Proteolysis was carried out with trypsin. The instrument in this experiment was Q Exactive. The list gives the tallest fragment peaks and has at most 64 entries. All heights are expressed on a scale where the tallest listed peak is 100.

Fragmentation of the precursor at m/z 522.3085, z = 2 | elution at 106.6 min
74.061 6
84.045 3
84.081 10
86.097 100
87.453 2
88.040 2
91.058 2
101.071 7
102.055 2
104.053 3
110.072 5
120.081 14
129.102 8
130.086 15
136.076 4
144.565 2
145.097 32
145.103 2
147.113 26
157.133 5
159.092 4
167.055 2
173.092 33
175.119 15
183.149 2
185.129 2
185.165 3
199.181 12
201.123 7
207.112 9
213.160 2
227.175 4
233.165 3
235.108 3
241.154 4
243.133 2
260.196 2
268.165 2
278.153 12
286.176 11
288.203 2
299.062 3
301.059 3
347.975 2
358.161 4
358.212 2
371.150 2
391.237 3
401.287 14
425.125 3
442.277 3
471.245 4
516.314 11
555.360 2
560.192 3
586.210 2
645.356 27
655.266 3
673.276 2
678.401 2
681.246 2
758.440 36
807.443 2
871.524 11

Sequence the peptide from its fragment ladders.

The precursor has m/z 522.3085 and charge 2+, which gives a neutral mass of 1042.602 Da.

The y ladder begins at 19.018 (water plus a proton) and is read from the C-terminus:
y1 175.119: +156.101 = R
y2 288.203: +113.084 = L/I
y3 401.287: +113.084 = L/I
y4 516.314: +115.027 = D
y5 645.356: +129.042 = E
y6 758.440: +113.084 = L/I
y7 871.524: +113.084 = L/I
Remainder from the last y ion to MH+: 172.09 = possibly A + T (order not shown)

The b-ion series, read from the N-terminus, with a start of 1.007 (one proton):
b2 173.092: +172.085 = possibly A + T (order not shown)
b3 286.176: +113.084 = L/I

The steps fix {172.085}LLEDLLR, where a mass stands for residues that they leave open. Mass does not tell L from I, so L stands for either.

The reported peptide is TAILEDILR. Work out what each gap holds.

TA weighs 172.085, for the gap of 172.085.
Its calculated mass is 1042.602 Da, and the precursor gives 1042.602.

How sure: 99%
Assignments: 74.061 (a(1)), 84.045 (Imm-E-H2O), 86.097 (Imm-L/I), 88.040 (Imm-D), 102.055 (Imm-E), 145.097 (a(2)), 157.133 (internal-AI-CO), 173.092 (b(2)), 175.119 (y(1)), 185.129 (internal-AI), 199.181 (internal-IL-CO), 227.175 (internal-IL), 243.133 (internal-LE), 268.165 (b(3)-H2O), 286.176 (b(3)), 288.203 (y(2)), 358.161 (internal-LED), 401.287 (y(3)), 471.245 (internal-ILED), 516.314 (y(4)), 645.356 (y(5)), 758.440 (y(6)), 871.524 (y(7))